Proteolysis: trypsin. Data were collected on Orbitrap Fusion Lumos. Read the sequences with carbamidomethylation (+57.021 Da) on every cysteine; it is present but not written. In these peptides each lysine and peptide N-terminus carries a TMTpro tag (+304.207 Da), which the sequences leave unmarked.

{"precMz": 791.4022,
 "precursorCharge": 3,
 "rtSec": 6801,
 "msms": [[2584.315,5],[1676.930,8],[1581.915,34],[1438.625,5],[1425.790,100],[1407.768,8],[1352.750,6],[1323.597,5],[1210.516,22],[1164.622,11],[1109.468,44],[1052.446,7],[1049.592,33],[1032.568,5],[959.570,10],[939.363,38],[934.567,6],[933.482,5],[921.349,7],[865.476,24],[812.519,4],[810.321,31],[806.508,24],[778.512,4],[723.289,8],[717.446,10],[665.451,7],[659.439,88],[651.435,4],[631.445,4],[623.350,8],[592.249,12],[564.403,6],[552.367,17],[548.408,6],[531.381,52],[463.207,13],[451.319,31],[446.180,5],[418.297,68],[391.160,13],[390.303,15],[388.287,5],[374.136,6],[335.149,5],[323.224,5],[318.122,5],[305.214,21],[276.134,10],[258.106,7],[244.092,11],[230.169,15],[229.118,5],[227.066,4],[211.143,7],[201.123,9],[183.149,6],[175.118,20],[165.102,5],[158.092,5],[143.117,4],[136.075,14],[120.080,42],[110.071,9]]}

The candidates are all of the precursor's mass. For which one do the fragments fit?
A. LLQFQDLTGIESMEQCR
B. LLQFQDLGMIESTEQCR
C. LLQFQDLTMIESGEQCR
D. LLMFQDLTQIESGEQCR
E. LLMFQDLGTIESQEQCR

The answer is LLQFQDLTGIESMEQCR, option A. Series b and y, matched ions: 18 for A, 13 for B, 14 for C, 6 for D and 6 for E.

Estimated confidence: high
Assignments: 175.12 = y1, 335.15 = y2, 463.21 = y3, 592.25 = y4, 723.29 = y5, 810.32 = y6, 939.36 = y7, 1052.45 = y8, 1109.47 = y9, 1210.52 = y10, 1323.60 = y11, 1438.63 = y12, 418.30 = b1, 531.38 = b2, 659.44 = b3, 806.51 = b4, 934.57 = b5, 1049.59 = b6, 158.09 = y1-NH3, 318.12 = y2-NH3, 446.18 = y3-NH3, 921.35 = y7-H2O, 1032.57 = b6-NH3, 390.30 = a1, 631.45 = a3, 778.51 = a4, 201.12 = internal DL-CO, 229.12 = internal DL, 244.09 = internal QD, 258.11 = internal EQ, 276.13 = internal QF, 391.16 = internal FQD, 120.08 = immonium F, 305.21 = whole tag